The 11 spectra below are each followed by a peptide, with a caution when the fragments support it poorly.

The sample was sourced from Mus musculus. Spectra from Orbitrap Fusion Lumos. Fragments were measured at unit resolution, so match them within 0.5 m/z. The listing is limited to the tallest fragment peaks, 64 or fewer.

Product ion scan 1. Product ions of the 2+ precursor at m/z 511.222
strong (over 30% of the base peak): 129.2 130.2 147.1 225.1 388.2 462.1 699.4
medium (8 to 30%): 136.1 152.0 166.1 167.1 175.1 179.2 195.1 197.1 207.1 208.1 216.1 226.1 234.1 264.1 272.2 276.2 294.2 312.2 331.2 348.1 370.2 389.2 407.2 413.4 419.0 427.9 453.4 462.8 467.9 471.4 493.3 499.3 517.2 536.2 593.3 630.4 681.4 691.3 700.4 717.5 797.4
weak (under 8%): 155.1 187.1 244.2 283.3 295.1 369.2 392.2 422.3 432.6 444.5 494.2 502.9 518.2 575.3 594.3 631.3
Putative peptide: SHS[Phospho]LEGPSK [secure]
Elemental formula: C39H65N12O18P
Fragment assignments: y1-H2O = 129.2 | y1 = 147.1 | a2 = 197.1 | b2-H2O = 207.1 | y2-H2O = 216.1 | b2 = 225.1 | y2 = 234.1 | b3-H3PO4 = 294.2 | y3 = 331.2 | y4-H2O = 370.2 | y4 = 388.2 | y4 M+1 = 389.2 | b3 = 392.2 | b4-H3PO4 = 407.2 | parent-H3PO4++ = 462.1 | y8++ = 467.9 | y5 = 517.2 | b5-H3PO4 = 536.2 | b6-H3PO4 = 593.3 | b6-H3PO4 M+1 = 594.3 | y6 = 630.4 | y6 M+1 = 631.3 | b6 = 691.3 | y7-H3PO4 = 699.4 | y7-H3PO4 M+1 = 700.4 | y7 = 797.4

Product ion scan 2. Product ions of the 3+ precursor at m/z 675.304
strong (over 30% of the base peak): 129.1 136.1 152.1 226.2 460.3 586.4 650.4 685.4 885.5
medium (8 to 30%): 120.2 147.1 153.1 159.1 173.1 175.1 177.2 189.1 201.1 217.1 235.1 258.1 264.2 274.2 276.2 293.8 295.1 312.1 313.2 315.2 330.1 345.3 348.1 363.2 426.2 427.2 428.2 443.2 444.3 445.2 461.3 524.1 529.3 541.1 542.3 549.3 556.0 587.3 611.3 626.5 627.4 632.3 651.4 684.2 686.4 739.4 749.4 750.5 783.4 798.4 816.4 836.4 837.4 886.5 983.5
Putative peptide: SEGVQDAEPQSLVGS[Phospho]PSTR [secure]
Elemental formula: C79H131N24O36P
Fragment assignments: y1 = 175.1 | a2 = 189.1 | b2 = 217.1 | b3 = 274.2 | y2 = 276.2 | y3 = 363.2 | y4 = 460.3 | y4 M+1 = 461.3 | y5-H3PO4 = 529.3 | y6-H3PO4 = 586.4 | y6-H3PO4 M+1 = 587.3 | y6 = 684.2 | y7-H3PO4 = 685.4 | y7-H3PO4 M+1 = 686.4 | y7 = 783.4 | y8-H3PO4 or b8-H2O = 798.4 | b8 = 816.4 | y9-H3PO4 = 885.5 | y9-H3PO4 M+1 = 886.5 | y9 = 983.5

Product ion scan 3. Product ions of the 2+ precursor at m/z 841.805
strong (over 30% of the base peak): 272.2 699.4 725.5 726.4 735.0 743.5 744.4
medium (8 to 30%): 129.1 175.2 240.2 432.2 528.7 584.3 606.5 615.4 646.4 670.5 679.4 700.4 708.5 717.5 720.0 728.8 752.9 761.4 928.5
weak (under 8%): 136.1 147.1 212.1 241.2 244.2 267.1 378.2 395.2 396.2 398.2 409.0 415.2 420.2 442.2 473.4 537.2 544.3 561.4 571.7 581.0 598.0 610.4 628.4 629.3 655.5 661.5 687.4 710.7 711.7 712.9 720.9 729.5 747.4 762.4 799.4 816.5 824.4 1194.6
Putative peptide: no confident match

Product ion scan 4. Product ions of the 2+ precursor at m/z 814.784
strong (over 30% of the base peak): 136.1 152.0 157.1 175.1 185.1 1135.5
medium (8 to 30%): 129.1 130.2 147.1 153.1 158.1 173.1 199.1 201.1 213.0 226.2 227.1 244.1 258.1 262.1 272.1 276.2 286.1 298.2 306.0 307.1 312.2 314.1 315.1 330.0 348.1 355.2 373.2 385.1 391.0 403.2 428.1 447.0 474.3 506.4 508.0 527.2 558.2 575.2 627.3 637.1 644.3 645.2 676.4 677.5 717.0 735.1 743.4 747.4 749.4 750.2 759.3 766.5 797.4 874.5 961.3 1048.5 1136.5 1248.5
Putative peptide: AIISS[Phospho]SDDSS[Phospho]DEDK [outside chance] or AIISSS[Phospho]DDSS[Phospho]DEDK [outside chance] or AIISS[Phospho]SDDS[Phospho]SDEDK [outside chance] or AIISSSDDS[Phospho]S[Phospho]DEDK [outside chance]
The site of the modification is ambiguous.
Fragment assignments, taking the likeliest candidate: y1-H2O = 129.1 | y1 = 147.1 | a2 = 157.1 | b2 = 185.1 | y2-H2O = 244.1 | y2 = 262.1 | b3 = 298.2 | y3-H2O = 373.2 | b4 = 385.1 | y3 = 391.0 | y5-H3PO4 = 575.2

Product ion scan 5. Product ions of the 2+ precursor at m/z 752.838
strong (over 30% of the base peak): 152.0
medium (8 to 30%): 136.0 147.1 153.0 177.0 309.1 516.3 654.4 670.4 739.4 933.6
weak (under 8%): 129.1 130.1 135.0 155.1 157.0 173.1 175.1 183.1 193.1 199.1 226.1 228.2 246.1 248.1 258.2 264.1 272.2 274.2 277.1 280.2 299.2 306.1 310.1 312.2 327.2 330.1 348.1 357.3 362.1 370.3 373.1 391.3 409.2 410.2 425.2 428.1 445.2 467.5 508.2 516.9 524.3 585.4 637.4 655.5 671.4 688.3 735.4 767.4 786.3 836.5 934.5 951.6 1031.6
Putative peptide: EAGSEPPS[Phospho]PQAQVK [secure]
Elemental formula: C60H98N17O26P
Fragment assignments: y1-H2O = 129.1 | y1 = 147.1 | a2 = 173.1 | b2-H2O = 183.1 | y2-H2O = 228.2 | y2 = 246.1 | b3 = 258.2 | b4-H2O = 327.2 | y3-NH3 = 357.3 | y4 = 445.2 | y9++ = 516.3 | y6 = 670.4 | y6 M+1 = 671.4 | y7-H3PO4 = 739.4 | y8-H3PO4 = 836.5 | y9-H3PO4 = 933.6 | y9 = 1031.6

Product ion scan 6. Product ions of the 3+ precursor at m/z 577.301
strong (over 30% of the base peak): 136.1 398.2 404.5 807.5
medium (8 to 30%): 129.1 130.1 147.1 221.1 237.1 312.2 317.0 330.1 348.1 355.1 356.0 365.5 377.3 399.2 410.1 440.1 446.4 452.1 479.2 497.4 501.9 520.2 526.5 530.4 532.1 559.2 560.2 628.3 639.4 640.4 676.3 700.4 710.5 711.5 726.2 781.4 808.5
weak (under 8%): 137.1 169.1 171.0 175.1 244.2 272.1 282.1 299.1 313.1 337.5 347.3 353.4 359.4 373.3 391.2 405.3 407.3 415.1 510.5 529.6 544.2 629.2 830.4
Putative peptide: TS[Phospho]PSKPSSAPALKPGPK [favoured] or T[Phospho]SPSKPSSAPALKPGPK [outside chance]
The site of the modification is ambiguous.
Fragment assignments, taking the likeliest candidate: y1-H2O = 129.1 | y1 = 147.1 | b2-H3PO4 = 171.0 | y2 = 244.2 | b3-H2O = 348.1 | y4 = 398.2 | y4 M+1 = 399.2 | y8++ = 404.5 | y9++ = 440.1 | b11-H3PO4++ = 497.4 | b10-H2O++ = 501.9 | y5 = 526.5 | y6 = 639.4 | y6 M+1 = 640.4 | y7 = 710.5 | y7 M+1 = 711.5 | y8 = 807.5 | y8 M+1 = 808.5

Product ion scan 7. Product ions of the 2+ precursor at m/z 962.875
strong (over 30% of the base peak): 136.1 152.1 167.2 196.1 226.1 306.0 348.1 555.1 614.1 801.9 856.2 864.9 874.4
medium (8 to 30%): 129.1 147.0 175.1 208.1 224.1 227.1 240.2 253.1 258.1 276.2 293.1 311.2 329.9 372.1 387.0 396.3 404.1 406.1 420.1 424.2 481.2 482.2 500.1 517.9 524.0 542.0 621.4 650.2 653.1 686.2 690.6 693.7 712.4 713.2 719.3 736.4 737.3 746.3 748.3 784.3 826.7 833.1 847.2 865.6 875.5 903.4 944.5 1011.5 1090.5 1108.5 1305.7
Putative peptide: GSPS[Phospho]LGAS[Phospho]PHHSSTGEEK [uncertain] or GS[Phospho]PSLGAS[Phospho]PHHSSTGEEK [uncertain]
The site of the modification is ambiguous.
Fragment assignments, taking the likeliest candidate: y1-H2O = 129.1 | y1 = 147.0 | b3-H2O = 224.1 | y2-H2O = 258.1 | y2 = 276.2 | b4-H3PO4 = 311.2 | b5-H3PO4 = 424.2 | b6-H3PO4 = 481.2 | y10++ = 555.1 | b7 or y6 = 650.2 | b8-H3PO4 or y7-H2O = 719.3 | y7 = 737.3 | y8 = 874.4 | y8 M+1 = 875.5 | y9 = 1011.5 | b11-H3PO4 or y10-H2O = 1090.5 | y10 = 1108.5 | y13-H3PO4 = 1305.7

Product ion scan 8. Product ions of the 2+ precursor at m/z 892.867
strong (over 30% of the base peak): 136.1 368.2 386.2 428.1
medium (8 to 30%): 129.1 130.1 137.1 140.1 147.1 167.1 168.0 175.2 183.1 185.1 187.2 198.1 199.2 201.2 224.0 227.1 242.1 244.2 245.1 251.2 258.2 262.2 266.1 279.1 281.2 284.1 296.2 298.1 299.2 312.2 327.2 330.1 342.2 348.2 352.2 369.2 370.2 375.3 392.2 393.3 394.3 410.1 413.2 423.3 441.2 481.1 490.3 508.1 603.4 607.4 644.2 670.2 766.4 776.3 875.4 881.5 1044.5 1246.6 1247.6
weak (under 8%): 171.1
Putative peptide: ASGS[Phospho]GVSDYDYLDLDK [uncertain] or AS[Phospho]GSGVSDYDYLDLDK [uncertain]
The site of the modification is ambiguous.
Fragment assignments, taking the likeliest candidate: y1-H2O = 129.1 | immonium Y = 136.1 | y1 = 147.1 | b3-H2O = 198.1 | y2-H2O = 244.2 | y2 = 262.2 | b5-H3PO4 = 342.2 | y3 = 375.3 | b6-H3PO4 = 441.2 | y4 = 490.3 | y5 = 603.4 | y6 = 766.4 | y7 = 881.5 | y8 = 1044.5 | y10 = 1246.6 | y10 M+1 = 1247.6

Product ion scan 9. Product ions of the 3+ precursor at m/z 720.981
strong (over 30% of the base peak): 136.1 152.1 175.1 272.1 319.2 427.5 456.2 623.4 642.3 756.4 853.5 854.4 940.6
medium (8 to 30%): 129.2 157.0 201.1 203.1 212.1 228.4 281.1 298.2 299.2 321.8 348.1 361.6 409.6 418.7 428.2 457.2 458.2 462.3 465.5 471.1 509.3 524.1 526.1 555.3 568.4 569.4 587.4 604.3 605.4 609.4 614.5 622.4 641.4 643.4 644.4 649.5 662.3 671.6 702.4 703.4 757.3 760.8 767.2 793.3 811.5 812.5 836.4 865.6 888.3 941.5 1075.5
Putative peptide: DSLSTHTS[Phospho]PSQSPNSVHGSR [outside chance] or DSLSTHTSPS[Phospho]QSPNSVHGSR [outside chance] or DSLSTHTSPSQS[Phospho]PNSVHGSR [outside chance] or DSLSTHT[Phospho]SPSQSPNSVHGSR [outside chance]
The site of the modification is ambiguous.
Fragment assignments, taking the likeliest candidate: y1 or a2 = 175.1 | b2 = 203.1 | b3-H2O = 298.2 | y3 = 319.2 | y8++ = 427.5 | y4 = 456.2 | y4 M+1 = 457.2 | y5 = 555.3 | b6-H2O = 623.4 | b6 = 641.4 | y6 = 642.3 | y6 M+1 = 643.4 | b13++ = 703.4 | y7 = 756.4 | y7 M+1 = 757.3 | y14++ or b14++ = 760.8 | b8-H3PO4 = 811.5 | b8-H3PO4 M+1 = 812.5 | y8 = 853.5 | y8 M+1 = 854.4 | y9 = 940.6 | y9 M+1 = 941.5 | b10-H2O = 1075.5

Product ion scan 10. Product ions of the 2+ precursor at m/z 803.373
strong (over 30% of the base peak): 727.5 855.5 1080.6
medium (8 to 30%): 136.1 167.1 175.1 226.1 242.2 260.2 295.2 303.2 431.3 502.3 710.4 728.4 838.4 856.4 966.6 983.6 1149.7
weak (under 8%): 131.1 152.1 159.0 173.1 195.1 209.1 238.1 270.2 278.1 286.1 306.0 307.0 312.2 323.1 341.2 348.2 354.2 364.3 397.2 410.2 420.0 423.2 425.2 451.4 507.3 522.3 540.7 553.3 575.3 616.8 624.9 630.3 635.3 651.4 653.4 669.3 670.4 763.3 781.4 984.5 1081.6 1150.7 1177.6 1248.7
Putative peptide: SATVS[Phospho]PQQPQAQQR [secure]
Elemental formula: C62H105N22O26P
Fragment assignments: a2 = 131.1 | b2 = 159.0 | y1 = 175.1 | b3-H2O = 242.2 | b3 = 260.2 | y2-NH3 = 286.1 | y2 = 303.2 | b4-H2O = 341.2 | y3 = 431.3 | y4 = 502.3 | y10-H3PO4++ = 575.3 | y5 = 630.3 | b7-H3PO4 = 653.4 | y6-NH3 = 710.4 | y6 = 727.5 | y6 M+1 = 728.4 | b8-H3PO4 = 781.4 | y7-NH3 = 838.4 | y7 = 855.5 | y7 M+1 = 856.4 | y8-NH3 = 966.6 | y8 = 983.6 | y8 M+1 = 984.5 | y9 = 1080.6 | y9 M+1 = 1081.6 | y10-H3PO4 = 1149.7 | y10-H3PO4 M+1 = 1150.7 | y11-H3PO4 = 1248.7

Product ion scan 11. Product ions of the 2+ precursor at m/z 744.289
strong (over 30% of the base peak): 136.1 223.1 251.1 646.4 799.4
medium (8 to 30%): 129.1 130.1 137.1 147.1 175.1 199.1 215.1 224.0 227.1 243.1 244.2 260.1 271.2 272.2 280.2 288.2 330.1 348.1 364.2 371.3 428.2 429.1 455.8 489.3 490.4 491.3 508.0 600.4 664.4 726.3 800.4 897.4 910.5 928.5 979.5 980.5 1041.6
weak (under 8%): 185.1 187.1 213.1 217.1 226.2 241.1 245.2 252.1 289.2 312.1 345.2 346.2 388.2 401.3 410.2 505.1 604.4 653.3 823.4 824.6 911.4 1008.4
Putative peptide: SYLEGS[Phospho]S[Phospho]DTQLK [secure]
Elemental formula: C56H92N14O29P2
Fragment assignments: y1-H2O = 129.1 | immonium Y = 136.1 | y1 = 147.1 | a2 = 223.1 | y2-NH3 = 243.1 | b2 = 251.1 | y2 = 260.1 | b3 = 364.2 | y3 = 388.2 | y4 = 489.3 | y5 = 604.4 | y8-H3PO4 = 897.4